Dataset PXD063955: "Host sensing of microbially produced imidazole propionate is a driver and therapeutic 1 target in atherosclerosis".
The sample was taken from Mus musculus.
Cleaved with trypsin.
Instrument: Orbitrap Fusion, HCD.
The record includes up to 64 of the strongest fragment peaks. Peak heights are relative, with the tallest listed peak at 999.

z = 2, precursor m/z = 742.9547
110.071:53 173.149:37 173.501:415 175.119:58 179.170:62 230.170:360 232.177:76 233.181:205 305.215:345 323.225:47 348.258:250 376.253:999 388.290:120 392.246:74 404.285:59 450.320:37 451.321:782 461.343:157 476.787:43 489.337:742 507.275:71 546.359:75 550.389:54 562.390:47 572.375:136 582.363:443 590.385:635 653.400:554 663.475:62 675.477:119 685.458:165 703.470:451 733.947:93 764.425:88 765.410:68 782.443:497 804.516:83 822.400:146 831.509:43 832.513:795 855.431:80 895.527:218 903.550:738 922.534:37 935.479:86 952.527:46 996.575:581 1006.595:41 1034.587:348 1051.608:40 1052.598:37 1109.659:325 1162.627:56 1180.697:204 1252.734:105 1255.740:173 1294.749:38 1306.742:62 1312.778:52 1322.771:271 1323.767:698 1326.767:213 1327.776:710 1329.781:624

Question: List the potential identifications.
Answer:
1. (+304.21)-AITIEAMK(+304.21) | 99%

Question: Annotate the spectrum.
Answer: 451.32 = y1; 582.36 = y2; 653.40 = y3; 782.44 = y4; 895.53 = y5; 996.58 = y6; 1109.66 = y7; 376.25 = b1; 489.34 = b2; 590.39 = b3; 703.47 = b4; 832.51 = b5; 903.55 = b6; 1034.59 = b7; 764.43 = y4-H2O; 765.41 = y4-NH3; 572.38 = b3-H2O; 685.46 = b4-H2O; 348.26 = a1; 461.34 = a2; 562.39 = a3; 675.48 = a4; 804.52 = a5; 1006.60 = a7; 733.95 = parent-H2O^2; 305.22 = whole tag

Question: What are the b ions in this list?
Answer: b1, b2, b3, b4, b5, b6 and b7.

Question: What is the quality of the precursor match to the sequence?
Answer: By calculation the m/z is 742.9537, which means an error of +1.3 ppm.

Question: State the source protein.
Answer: Importin subunit beta-1 (Kpnb1, P70168), residues 262 to 269.

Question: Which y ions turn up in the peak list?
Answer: y1, y2, y3, y4, y5, y6 and y7.